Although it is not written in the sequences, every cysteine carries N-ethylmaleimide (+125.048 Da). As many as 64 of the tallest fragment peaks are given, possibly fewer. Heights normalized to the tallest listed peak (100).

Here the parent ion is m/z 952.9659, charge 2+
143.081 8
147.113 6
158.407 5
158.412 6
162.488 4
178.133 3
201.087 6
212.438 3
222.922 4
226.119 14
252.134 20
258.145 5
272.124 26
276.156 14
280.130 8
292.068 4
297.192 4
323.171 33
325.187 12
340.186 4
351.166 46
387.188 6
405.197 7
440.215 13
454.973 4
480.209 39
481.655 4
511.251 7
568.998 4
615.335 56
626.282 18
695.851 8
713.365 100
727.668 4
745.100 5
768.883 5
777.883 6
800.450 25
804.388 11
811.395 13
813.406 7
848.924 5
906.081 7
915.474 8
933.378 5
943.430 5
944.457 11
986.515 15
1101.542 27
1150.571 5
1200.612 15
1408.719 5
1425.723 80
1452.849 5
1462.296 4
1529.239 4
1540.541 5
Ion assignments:
| m/z | ion |
|---|---|
| 713.365 | y13²⁺ |
| 1425.723 | y13 |
| 615.335 | y5 |
| 351.166 | b4 |
| 480.209 | b5 |
| 323.171 | a4 |
| 1101.542 | y10 |
| 272.124 | internal AAE |
| 800.450 | y7 |
| 252.134 | a3 |
| 626.282 | internal PQVDAD |
| 1200.612 | y11 |
| 986.515 | y9 |
| 276.156 | y2 |
| 226.119 | internal PQ |
| 440.215 | internal PQVD |
| 325.187 | internal PQV |
| 944.457 | prec-NH3²⁺ |
| 804.388 | b8 |
| 915.474 | y8 |
| 143.081 | internal AA |
| 280.130 | b3 |
| 405.197 | y3 |
| 813.406 | y15²⁺ |
| 511.251 | internal PQVDA |
| 777.883 | y14²⁺ |
| 201.087 | internal AE |
| 387.188 | y3-H2O |
| 147.113 | y1 |
| 768.883 | y14-H2O²⁺ |
| 848.924 | y16²⁺ |
| 258.145 | y2-H2O |
| 340.186 | internal PIE |
Call: (-17.03)-QPAAEPQVDADGKPIEEK
ID confidence: 99%
Competing matches: none found
Chemical formula: C82H129N21O31
Calculated mass: 1903.9163 Da
Error: +0.5 ppm
Explained intensity: 85%
Taxon: Drosophila melanogaster
Residues whose order the peaks leave open: Q1-P2, P6-Q7, G12-K13, P14-I15

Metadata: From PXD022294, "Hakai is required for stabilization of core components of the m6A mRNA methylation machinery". The origin of the sample is Drosophila melanogaster. Recorded for this sample: strain: S2R+; material: cells; genotype: control knockdown (lacZ dsRNA). The digest was prepared with trypsin. Acquired on Q Exactive Plus with HCD.